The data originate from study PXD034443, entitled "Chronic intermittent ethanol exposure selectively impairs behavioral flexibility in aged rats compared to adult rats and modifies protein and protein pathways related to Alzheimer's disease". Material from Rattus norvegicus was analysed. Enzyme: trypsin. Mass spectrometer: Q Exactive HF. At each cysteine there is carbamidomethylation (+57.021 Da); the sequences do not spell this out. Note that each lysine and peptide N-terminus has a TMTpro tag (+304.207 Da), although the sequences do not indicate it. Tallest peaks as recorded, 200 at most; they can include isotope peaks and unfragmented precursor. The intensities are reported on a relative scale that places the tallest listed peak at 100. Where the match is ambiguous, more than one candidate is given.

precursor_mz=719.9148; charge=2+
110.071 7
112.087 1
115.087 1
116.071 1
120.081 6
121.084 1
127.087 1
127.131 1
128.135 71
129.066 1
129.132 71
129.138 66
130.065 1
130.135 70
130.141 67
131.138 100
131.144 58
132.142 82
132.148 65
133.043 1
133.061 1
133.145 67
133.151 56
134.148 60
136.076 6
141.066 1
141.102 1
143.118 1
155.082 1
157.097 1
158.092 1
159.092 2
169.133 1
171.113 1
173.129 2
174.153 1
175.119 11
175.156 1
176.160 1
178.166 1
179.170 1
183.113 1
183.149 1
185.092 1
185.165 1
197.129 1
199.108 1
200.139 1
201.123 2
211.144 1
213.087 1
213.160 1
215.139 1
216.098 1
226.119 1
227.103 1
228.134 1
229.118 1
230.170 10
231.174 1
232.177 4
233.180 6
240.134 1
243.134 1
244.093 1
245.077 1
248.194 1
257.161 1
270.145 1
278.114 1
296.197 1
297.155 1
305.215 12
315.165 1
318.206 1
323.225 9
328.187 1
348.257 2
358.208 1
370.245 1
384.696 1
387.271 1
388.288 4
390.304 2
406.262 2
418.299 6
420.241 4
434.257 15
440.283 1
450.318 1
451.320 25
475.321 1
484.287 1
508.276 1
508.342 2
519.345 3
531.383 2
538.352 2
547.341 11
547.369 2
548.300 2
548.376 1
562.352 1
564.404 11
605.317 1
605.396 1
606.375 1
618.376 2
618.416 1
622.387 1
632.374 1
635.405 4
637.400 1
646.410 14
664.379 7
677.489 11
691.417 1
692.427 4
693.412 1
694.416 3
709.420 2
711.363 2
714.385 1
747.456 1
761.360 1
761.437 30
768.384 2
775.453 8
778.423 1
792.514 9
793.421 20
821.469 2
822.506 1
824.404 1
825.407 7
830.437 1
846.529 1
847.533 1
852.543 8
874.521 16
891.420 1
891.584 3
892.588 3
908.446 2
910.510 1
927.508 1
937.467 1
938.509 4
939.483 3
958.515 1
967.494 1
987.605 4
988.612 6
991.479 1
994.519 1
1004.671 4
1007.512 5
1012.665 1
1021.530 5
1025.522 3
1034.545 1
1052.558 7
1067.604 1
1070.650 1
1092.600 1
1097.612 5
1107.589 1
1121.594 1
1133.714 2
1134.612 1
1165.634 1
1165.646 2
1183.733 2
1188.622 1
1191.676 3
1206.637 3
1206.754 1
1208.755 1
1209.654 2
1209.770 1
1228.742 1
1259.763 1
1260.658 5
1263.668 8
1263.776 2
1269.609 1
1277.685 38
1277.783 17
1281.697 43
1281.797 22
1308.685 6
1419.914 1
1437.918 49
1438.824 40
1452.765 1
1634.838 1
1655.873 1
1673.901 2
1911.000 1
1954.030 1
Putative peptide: LLDEYNLVR
Confidence in the match: 99%
Theoretical neutral mass: 1437.8152 Da
Precursor mass error: -0.1 ppm
Intensity explained: 64%
Neutral mass: 1437.815 Da
Order not shown by the fragments: none
Peaks accounted for: 112.087 R-NH3 immonium, 127.131 reporter, 128.135 reporter, 129.132 reporter, 129.138 reporter, 130.135 reporter, 130.141 reporter, 131.138 reporter, 131.144 reporter, 132.142 reporter, 132.148 reporter, 133.145 reporter, 133.151 reporter, 134.148 reporter, 136.076 Y immonium, 158.092 y1-NH3, 175.119 y1, 257.161 y2-NH3, 305.215 cleaved tag, 370.245 y3-NH3, 387.271 y3, 390.304 a1, 418.299 b1, 484.287 y4-NH3, 531.383 b2, 618.416 a3, 646.410 b3, 664.379 y5, 747.456 a4, 775.453 b4, 793.421 y6, 891.420 y7-NH3, 908.446 y7, 938.509 b5, 1021.530 y8, 1034.545 b6-H2O, 1052.558 b6, 1165.646 b7, 1438.824 prec
Apparently also in the isolation window: EIVDIIK (2+), giving 451.320 y1, 547.341 b2, 564.404 y2, 677.489 y3, 761.437 b4, 792.514 y4, 874.521 b5, 891.584 y5, 987.605 b6, 1004.671 y6